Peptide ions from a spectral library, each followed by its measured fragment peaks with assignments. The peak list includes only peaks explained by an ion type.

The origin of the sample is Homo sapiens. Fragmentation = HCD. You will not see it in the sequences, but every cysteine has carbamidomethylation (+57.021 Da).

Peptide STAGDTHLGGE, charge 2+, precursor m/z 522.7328
(856.380 1.00) y9
(838.377 0.08) y9-18
(785.341 0.62) y8
(728.322 0.16) y7
(613.294 0.24) y6
(595.284 0.39) y6-18
(513.727 0.19) precursor-18(2+)
(512.247 0.10) y5
(411.163 0.10) internal GDTH
(242.114 0.36) b3-18
(205.082 0.05) y2
(189.087 0.61) b2
(171.076 0.74) b2-18
(161.092 0.73) a2
(148.060 0.13) y1
(110.071 0.18) Imm-H
How sure: 99%

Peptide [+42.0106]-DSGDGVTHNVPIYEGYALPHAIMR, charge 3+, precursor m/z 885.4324
(1630.850 0.08) y14
(1583.694 0.10) b15
(1420.700 0.15) y12
(1257.639 0.15) y11
(1234.570 0.32) b12
(1128.598 0.33) y10
(1121.480 0.03) b11
(1071.576 0.13) y9
(1024.432 0.71) b10
(1006.424 0.11) b10-18
(996.439 0.05) a10
(925.365 0.28) b9
(908.513 0.32) y8
(907.353 0.04) b9-18
(837.477 0.21) y7
(811.322 0.10) b8
(724.393 1.00) y6
(707.368 0.04) y6-17
(627.341 0.09) y5
(561.747 0.04) b11(2+) isotope
(561.246 0.03) b11(2+)
(560.272 0.06) internal PIYEG
(512.722 0.06) b10(2+)
(503.251 0.06) internal PIYE
(490.281 0.13) y4
(474.147 0.06) b5
(452.225 0.06) internal VTHN
(421.172 0.03) internal EGYA
(419.242 0.12) y3
(417.125 0.03) b4
(374.208 0.07) internal PIY
(362.700 0.26) y6(2+)
(353.157 0.05) internal THN
(350.135 0.14) internal YEG
(314.173 0.12) y5(2+)
(306.159 0.06) y2
(293.114 0.11) internal YE
(292.129 0.05) internal GYA
(252.110 0.03) internal HN
(245.077 0.04) b2
(239.114 0.04) internal TH
(235.119 0.08) internal PH
(227.066 0.06) b2-18
(221.092 0.04) internal GY
(211.144 0.11) internal PI
(207.124 0.03) internal PH-28
(193.097 0.03) internal GY-28
(187.071 0.03) internal EG
(183.149 0.07) internal PI-28
(175.119 0.06) y1
(136.076 0.57) Imm-Y
(110.071 0.04) Imm-H
How sure: 90%

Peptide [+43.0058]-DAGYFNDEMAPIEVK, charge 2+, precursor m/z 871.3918
(1292.625 0.17) y11
(1145.555 0.19) y10
(1128.525 0.03) y10-17
(1031.510 0.12) y9
(916.478 0.09) y8
(656.398 0.25) y6
(585.360 0.72) y5
(450.162 0.16) b4
(439.258 0.12) internal PIEV
(422.165 0.06) a4
(377.145 0.04) internal FND
(375.224 0.16) y3
(357.216 0.14) y3-18
(340.187 0.29) internal PIE
(287.099 1.00) b3
(269.089 0.13) b3-18
(262.119 0.06) internal FN
(246.181 0.15) y2
(245.076 0.06) internal DE
(243.134 0.03) internal IE
(230.077 0.50) b2
(221.092 0.06) internal GY
(211.144 0.08) internal PI
(193.097 0.08) internal GY-28
(183.149 0.11) internal PI-28
(159.040 0.06) b1
(147.113 0.25) y1
(136.076 0.65) Imm-Y
(130.087 0.13) y1-17
(129.103 0.24) y1-18
(129.065 0.06) internal AG
(120.081 0.43) Imm-F
(102.055 0.11) Imm-E
(101.072 0.10) internal AG-28
How sure: 99%